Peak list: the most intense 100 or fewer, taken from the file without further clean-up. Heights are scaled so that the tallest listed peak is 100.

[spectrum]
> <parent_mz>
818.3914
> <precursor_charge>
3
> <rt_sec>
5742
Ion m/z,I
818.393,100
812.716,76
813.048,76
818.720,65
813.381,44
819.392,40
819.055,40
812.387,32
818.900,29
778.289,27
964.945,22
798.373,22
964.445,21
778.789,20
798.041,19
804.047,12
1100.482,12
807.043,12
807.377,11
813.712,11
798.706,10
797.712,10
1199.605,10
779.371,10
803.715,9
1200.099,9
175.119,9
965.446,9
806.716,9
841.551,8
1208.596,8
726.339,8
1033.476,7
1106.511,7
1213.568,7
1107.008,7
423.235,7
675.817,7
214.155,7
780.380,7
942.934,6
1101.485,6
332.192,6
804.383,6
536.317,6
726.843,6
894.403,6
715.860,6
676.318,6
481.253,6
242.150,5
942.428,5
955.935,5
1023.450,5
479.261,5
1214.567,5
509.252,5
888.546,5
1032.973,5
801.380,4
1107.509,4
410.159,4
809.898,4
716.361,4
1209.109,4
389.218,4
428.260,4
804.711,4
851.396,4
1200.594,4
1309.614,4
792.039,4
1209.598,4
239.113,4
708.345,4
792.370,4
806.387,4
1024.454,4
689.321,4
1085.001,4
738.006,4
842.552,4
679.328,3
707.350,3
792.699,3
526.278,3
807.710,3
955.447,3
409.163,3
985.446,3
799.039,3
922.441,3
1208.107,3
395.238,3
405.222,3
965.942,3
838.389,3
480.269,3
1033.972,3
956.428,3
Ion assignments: 175.119 y1; 708.345 y6; 779.371 y7; 894.403 y8; 1023.450 y9; 1309.614 y12; 964.445 y17++; 1032.973 y18++; 1106.511 y19++; 738.006 y19+++; 242.150 b2; 389.218 b3; 526.278 b4; 715.860 b12++; 955.447 y17-H2O++; 955.935 y17-NH3++; 509.252 b4-NH3; 707.350 b12-NH3++; 214.155 a2; 812.387 prec-H2O+++; 812.716 prec-NH3+++; 818.393 prec+++; 716.361 b12++ 13C; 780.380 y7 13C; 813.048 prec-NH3+++ 13C; 813.381 prec-NH3+++ 13C2; 813.712 prec-NH3+++ 13C3; 964.945 y17++ 13C; 965.446 y17++ 13C2; 965.942 y17++ 13C3; 1024.454 y9 13C; 1033.476 y18++ 13C; 1033.972 y18++ 13C2; 1107.008 y19++ 13C; 1107.509 y19++ 13C2
Candidate sequences:
  QLFHPEQLITGKEDAANNYAR with a potassium ion in place of a proton (+37.956 Da) (unlocalised) (prob. 0.90)
Neutral mass: 2452.152 Da

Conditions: Species in the dataset: Homo sapiens and Mus musculus. Digestion of the proteins employed trypsin. Measurements were performed with Q Exactive as the instrument.